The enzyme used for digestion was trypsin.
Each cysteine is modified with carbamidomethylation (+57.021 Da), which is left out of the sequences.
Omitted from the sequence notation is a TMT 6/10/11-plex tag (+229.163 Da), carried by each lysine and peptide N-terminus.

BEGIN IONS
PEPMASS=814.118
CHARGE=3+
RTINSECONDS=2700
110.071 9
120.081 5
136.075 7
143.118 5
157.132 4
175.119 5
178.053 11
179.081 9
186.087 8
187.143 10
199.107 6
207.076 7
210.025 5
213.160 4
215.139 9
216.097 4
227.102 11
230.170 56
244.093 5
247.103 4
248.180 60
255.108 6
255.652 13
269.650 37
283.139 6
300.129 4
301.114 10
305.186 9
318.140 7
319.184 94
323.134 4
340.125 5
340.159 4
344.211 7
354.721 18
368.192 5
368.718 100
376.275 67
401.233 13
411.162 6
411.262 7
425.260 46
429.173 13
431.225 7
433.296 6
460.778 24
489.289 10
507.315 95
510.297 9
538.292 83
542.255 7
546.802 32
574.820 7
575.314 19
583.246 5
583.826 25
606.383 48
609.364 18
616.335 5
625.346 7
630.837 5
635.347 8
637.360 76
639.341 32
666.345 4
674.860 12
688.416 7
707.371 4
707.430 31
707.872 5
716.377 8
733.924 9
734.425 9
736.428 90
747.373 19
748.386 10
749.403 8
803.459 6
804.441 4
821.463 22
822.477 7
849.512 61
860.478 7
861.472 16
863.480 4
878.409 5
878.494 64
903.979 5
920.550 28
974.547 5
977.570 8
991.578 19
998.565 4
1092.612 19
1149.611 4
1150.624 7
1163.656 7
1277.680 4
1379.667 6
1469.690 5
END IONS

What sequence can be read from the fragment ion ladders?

The precursor at m/z 814.118, charge 3+, has a neutral mass of 2439.332 Da.

y series from the C-terminal end, starting value H2O + H+ (19.018):
y1 376.275: +357.257 = K(+229.16)
y2 507.315: +131.040 = M
y3 606.383: +99.068 = V
y4 707.430: +101.047 = T
y6 878.494: +171.064 = a gap that fits G + N (order open)
y7 991.578: +113.084 = L/I
y9 1163.656: +172.078 = a gap that fits A + T (order open)
How far from the last y ion to MH+? 1276.68 = an unread stretch

b ladder from the N-terminus, baseline proton = 1.007:
b1 344.211: +343.204 = N with the terminal +229.16
b2 401.233: +57.022 = G
b3 538.292: +137.059 = H
b4 637.360: +99.068 = V
b5 736.428: +99.068 = V
b6 849.512: +113.084 = L/I
b7 920.550: +71.038 = A
b8 977.570: +57.020 = G
b10 1149.611: +172.041 = a gap that fits D + G (order open)
b11 1277.680: +128.069 = Q

These singly charged ions give only part of the sequence: NGHVVLAG(172.041 Da)Q(172.078 Da)L(171.064 Da)TVMK. L stands for leucine or isoleucine, which have the same mass.

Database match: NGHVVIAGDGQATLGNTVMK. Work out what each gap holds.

- DG: calculated 172.048, observed 172.041
- AT: calculated 172.085, observed 172.078
- GN: calculated 171.064, observed 171.064
Its calculated mass is 2439.331 Da, and the precursor gives 2439.332.

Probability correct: 99%
Explained peaks: 368.718 = b5 2+, 507.315 = y2, 319.184 = b4 2+, 736.428 = b5, 538.292 = b3, 637.360 = b4, 376.275 = y1, 878.494 = y6, 849.512 = b6, 230.170 = intact tag, 606.383 = y3, 425.260 = b6 2+, 269.650 = b3 2+, 639.341 = b11 2+, 546.802 = b9 2+, 707.430 = y4, 920.550 = b7, 460.778 = b7 2+, 575.314 = b10 2+, 991.578 = y7, 609.364 = a4, 861.472 = y6-NH3, 401.233 = b2, 674.860 = b12 2+, 187.143 = internal TL-CO, 489.289 = b8 2+, 301.114 = internal DGQ, 510.297 = a3, 110.071 = imm. H, 215.139 = internal TL, 716.377 = b13-H2O 2+, 186.087 = internal GQ, 977.570 = b8, 1163.656 = y9, 344.211 = b1, 860.478 = y6-H2O, 803.459 = y5-H2O, 244.093 = internal AGD, 974.547 = y7-NH3, 804.441 = y5-NH3, 213.160 = internal VI, 1277.680 = b11, 1149.611 = b10, 666.345 = b12-NH3 2+, 216.097 = internal NT